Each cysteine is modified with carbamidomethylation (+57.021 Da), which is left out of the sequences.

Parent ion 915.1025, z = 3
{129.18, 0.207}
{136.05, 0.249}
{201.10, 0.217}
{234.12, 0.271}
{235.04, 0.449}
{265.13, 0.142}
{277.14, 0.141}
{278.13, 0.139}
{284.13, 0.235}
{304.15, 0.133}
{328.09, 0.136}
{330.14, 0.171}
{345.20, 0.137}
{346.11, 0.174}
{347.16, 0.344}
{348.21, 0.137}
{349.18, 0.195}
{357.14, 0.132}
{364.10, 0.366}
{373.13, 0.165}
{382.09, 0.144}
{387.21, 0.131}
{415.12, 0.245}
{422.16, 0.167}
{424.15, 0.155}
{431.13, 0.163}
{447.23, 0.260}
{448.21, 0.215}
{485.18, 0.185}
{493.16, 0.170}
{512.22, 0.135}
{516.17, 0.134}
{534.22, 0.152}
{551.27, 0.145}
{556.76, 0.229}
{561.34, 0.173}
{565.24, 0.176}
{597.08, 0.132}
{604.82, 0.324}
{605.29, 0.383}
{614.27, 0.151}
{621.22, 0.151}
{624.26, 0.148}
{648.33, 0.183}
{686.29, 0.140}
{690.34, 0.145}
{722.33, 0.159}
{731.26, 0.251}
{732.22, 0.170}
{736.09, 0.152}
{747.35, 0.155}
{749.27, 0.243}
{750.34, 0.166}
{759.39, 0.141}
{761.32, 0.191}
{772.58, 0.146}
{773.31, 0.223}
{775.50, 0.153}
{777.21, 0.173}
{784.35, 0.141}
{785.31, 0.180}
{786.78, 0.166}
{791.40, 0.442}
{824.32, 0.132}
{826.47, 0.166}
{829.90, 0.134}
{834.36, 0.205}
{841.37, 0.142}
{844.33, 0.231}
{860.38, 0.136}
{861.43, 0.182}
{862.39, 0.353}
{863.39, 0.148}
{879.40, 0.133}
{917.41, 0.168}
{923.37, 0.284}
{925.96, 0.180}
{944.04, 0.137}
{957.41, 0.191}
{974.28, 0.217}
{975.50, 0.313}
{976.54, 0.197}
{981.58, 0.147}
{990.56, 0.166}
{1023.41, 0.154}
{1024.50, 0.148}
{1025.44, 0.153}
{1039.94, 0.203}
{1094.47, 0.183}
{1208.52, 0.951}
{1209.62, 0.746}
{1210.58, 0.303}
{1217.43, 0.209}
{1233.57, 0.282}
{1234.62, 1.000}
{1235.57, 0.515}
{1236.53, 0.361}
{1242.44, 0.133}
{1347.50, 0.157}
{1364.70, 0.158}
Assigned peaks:
y2 +SK: 234.12
y3 +I: 347.16
y5 +TI: 561.34
y6 +E: 690.34
y7 +A: 761.32
y8 +V: 860.38
y11 +PHN: 1208.52
y11++: 605.29
b3 +GVF: 304.15
y3-NH3: 330.14
b4-H2O: 373.13
Imm-Y: 136.05
y11 isotope: 1209.62
Best candidate: GVFSM(ox)EFSNYEEVPHNVAETIISK
Confidence in the match: 90%
Alternative assignments: -
Modifications: oxidation on M5
Monoisotopic mass: 2742.2847 Da
Precursor error: +0.4 ppm
From protein: Elongation factor G 1 (fusA1, Q118Z3)
Taxon: Trichodesmium erythraeum
Neutral mass: 2742.286 Da

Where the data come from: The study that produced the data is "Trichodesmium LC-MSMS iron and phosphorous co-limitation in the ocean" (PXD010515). Taxonomy: Trichodesmium erythraeum IMS101. Sample conditions: strain: IMS101. Protease for the digest: trypsin. MS instrument: Orbitrap Fusion. Fragment tolerance: 0.5 m/z.